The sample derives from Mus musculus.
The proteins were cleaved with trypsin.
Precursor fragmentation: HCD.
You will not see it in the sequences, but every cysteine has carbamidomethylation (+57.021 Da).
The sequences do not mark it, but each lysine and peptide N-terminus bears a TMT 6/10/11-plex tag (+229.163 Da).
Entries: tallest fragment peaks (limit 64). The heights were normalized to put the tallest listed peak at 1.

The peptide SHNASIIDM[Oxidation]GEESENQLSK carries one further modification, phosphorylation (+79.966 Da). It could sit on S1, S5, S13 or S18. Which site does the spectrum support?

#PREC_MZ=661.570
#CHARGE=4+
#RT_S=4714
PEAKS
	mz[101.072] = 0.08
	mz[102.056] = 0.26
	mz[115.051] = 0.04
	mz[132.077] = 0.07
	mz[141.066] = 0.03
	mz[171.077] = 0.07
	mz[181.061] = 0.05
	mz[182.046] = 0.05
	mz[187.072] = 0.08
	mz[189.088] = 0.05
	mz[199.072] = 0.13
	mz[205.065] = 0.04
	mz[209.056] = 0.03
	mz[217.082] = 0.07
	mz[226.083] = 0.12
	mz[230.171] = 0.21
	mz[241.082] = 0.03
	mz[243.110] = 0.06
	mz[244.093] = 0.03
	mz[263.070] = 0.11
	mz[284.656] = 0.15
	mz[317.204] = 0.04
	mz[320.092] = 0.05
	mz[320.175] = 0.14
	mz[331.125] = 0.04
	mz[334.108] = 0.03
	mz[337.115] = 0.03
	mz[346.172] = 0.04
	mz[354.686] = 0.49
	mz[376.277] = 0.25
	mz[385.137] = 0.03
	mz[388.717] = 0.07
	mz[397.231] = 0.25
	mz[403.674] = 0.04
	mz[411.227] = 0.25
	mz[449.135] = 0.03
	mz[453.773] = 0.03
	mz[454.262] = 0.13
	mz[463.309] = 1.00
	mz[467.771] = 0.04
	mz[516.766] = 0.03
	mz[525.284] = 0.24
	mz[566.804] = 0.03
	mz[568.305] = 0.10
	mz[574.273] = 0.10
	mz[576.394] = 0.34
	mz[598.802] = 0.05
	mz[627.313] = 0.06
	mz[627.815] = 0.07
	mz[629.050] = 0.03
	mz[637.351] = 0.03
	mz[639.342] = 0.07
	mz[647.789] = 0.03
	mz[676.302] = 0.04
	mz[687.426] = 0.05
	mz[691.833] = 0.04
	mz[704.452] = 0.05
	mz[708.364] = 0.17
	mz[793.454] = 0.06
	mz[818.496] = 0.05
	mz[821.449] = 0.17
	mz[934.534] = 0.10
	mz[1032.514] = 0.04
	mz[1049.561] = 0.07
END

The site is S5: SHNAS[Phospho]IIDM[Oxidation]GEESENQLSK. Supporting ion data: b3(2+) at 284.656, b4(2+) at 320.175 and b2 at 454.262. Fit: S5, not S1. b5(2+) at 403.674, b8(2+) at 574.273 and b10(2+) at 676.302 can be matched with the modification on S5, but not with it on S13. The assignment to S5 agrees with y2 at 463.309, b8(2+) at 574.273 and y3 at 576.394, while the assignment to S18 does not.

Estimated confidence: confident
Matched peaks: {"Q immonium": 101.072, "E immonium": 102.056, "internal-GE": 187.072, "internal-ES-28": 189.088, "internal-ES-18": 199.072, "internal-M[Oxidation]G": 205.065, "internal-ES": 217.082, "internal-EN-18": 226.083, "tag ion": 230.171, "internal-NQ": 243.110, "internal-EN": 244.093, "internal-DM[Oxidation]": 263.070, "b3(2+)": 284.656, "b1": 317.204, "internal-DM[Oxidation]G": 320.092, "b4(2+)": 320.175, "internal-SEN": 331.125, "internal-M[Oxidation]GE": 334.108, "b5-98(2+)": 354.686, "y1": 376.277, "b5(2+)": 403.674, "b6-98(2+)": 411.227, "internal-DM[Oxidation]GE": 449.135, "b2": 454.262, "y2": 463.309, "b7-98(2+)": 467.771, "b8-98(2+)": 525.284, "b3": 568.305, "b8(2+)": 574.273, "y3": 576.394, "b9-98(2+)": 598.802, "b10-98(2+)": 627.313, "b10-98(2+) isotope": 627.815, "b4": 639.342, "b9(2+)": 647.789, "b10(2+)": 676.302, "y4-17": 687.426, "b11-98(2+)": 691.833, "y4": 704.452, "b5-98": 708.364, "y5": 818.496, "b6-98": 821.449, "b7-98": 934.534, "b7": 1032.514, "b8-98": 1049.561}